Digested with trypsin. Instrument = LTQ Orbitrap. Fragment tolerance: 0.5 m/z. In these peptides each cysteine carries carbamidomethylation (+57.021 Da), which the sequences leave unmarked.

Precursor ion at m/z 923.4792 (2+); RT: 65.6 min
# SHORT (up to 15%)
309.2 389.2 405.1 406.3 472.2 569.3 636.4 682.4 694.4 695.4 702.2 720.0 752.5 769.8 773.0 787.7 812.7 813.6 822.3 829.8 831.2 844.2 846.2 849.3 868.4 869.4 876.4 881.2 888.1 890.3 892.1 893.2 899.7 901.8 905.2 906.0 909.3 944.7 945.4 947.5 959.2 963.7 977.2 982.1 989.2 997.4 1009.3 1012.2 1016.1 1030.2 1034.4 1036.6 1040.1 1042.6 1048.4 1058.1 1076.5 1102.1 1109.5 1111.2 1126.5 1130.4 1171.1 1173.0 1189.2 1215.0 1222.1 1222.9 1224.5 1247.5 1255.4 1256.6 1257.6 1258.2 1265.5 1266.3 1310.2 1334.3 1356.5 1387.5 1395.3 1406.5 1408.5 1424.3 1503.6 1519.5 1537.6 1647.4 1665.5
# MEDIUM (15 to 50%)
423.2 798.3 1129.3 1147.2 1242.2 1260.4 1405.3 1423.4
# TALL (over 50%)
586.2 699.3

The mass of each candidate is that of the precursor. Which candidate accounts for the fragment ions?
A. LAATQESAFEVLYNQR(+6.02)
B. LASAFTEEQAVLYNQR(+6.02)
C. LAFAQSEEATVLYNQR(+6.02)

B, which is LASAFTEEQAVLYNQR(+6.02). Ion matches (b and y): 12 for A, 23 for B and 15 for C.

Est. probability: 99%
Peak annotations: y2 = 309.2; y3-H2O = 405.1; y3 = 423.2; b5-H2O = 472.2; y4 = 586.2; y5 = 699.3; b7-H2O = 702.2; y6 = 798.3; y14-H2O^2+ = 822.3; b8 = 849.3; y7 = 869.4; b9-H2O = 959.2; b9 = 977.2; y8 = 997.4; b10-H2O = 1030.2; b10 = 1048.4; y9 = 1126.5; b11-H2O = 1129.3; b11 = 1147.2; b12-H2O = 1242.2; y10 = 1255.4; y10 isotope = 1256.6; b12 = 1260.4; y11 = 1356.5; b13-H2O = 1405.3; b13 = 1423.4; b13 isotope = 1424.3; y12 = 1503.6; b14 = 1537.6; b15 = 1665.5